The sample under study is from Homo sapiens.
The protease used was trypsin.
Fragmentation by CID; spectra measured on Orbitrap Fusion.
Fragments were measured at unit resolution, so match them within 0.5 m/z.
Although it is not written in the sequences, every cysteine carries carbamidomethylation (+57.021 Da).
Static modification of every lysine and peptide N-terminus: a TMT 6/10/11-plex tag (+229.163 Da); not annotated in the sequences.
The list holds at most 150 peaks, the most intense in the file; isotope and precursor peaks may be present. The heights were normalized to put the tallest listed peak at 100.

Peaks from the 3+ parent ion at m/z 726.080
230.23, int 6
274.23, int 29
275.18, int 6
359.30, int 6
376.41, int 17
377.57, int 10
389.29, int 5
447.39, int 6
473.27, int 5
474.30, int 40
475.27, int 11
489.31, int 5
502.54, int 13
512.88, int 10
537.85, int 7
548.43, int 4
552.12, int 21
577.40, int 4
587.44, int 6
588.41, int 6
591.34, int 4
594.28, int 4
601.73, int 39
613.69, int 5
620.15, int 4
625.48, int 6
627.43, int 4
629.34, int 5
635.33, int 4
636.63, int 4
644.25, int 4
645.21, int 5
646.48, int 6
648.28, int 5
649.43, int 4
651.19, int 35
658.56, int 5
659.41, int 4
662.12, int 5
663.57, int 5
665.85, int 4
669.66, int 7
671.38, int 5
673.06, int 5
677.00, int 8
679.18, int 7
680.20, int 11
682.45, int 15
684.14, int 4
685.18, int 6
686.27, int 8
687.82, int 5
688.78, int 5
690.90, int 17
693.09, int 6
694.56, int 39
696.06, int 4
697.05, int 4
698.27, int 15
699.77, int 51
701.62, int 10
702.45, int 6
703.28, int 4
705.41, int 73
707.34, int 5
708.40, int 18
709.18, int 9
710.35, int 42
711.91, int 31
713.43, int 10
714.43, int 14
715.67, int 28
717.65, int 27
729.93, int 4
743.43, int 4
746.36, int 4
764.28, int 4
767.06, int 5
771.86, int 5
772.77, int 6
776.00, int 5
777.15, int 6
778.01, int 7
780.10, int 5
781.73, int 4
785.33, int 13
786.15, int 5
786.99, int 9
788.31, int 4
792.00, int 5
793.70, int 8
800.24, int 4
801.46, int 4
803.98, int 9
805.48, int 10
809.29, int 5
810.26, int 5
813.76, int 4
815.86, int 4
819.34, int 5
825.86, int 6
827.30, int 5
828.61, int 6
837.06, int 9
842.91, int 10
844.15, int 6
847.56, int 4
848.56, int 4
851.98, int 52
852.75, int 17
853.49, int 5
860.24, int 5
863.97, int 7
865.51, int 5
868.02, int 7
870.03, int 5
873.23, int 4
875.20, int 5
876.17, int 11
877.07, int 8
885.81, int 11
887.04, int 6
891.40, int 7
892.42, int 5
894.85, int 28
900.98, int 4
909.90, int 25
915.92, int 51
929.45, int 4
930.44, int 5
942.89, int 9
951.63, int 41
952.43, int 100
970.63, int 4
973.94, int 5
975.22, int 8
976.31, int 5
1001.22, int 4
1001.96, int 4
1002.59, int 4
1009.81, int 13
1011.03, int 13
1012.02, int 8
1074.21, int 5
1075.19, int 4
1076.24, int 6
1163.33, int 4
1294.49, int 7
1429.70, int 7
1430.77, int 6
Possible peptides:
- EN(deam)KTAVVVGTITDDVR 98%
Elemental formula: C88[13C]8H164N22[15N]2O32; Theoretical neutral mass: 2175.2153 Da; Matched intensity: 26%; Source protein: Large ribosomal subunit protein eL18 (RPL18, Q07020); Protein positions: 76-91
Identified fragments: b14²⁺ 952.43, y14²⁺ 851.98, b2 474.30, b7²⁺ 601.73, b8²⁺ 651.19, y2 274.23, b13²⁺ 894.85, y15²⁺ 909.90, b6²⁺ 552.12, b5²⁺ 502.54, b2+i 475.27, b12²⁺ 837.06, b1 359.30, y7 819.34, y3 389.29